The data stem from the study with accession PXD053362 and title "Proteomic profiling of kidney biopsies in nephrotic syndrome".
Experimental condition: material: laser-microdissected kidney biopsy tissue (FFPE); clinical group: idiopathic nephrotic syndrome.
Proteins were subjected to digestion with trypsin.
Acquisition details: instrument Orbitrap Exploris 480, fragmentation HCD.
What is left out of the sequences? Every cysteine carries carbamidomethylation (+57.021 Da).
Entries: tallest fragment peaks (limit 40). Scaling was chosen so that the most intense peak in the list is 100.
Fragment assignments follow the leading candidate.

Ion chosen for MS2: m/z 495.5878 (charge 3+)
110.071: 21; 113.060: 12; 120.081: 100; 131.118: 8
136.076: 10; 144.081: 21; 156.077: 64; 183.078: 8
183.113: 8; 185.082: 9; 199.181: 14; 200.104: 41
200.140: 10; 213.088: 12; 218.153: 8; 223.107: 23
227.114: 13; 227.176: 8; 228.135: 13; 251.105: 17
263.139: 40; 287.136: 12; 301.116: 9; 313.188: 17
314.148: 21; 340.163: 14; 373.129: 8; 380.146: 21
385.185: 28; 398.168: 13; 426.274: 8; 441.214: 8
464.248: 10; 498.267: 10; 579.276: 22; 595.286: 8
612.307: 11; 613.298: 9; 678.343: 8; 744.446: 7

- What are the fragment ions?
  - 156.077: y1
- 227.114: y2
- 314.148: y3
- 385.185: y4
- 498.267: y5
- 612.307: y6
- 200.104: b2
- 313.188: b3
- 426.274: b4
- 595.286: y6-NH3
- 183.078: b2-NH3
- 199.181: int II-CO
- 200.140: int IN-CO
- 227.176: int II
- 228.135: int IN
- 301.116: int NDA
- 110.071: immonium H
- 120.081: immonium F

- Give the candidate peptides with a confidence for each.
  AQIINDAFNLASAH (prob. 0.99)

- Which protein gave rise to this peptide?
  Aminopeptidase N (ANPEP, P15144), residues 659 to 672.

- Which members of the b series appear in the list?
  b2, b3 and b4.

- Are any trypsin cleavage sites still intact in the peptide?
  No missed cleavages.

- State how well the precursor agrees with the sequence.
  The theoretical m/z is 495.5879, which gives an error of -0.2 ppm.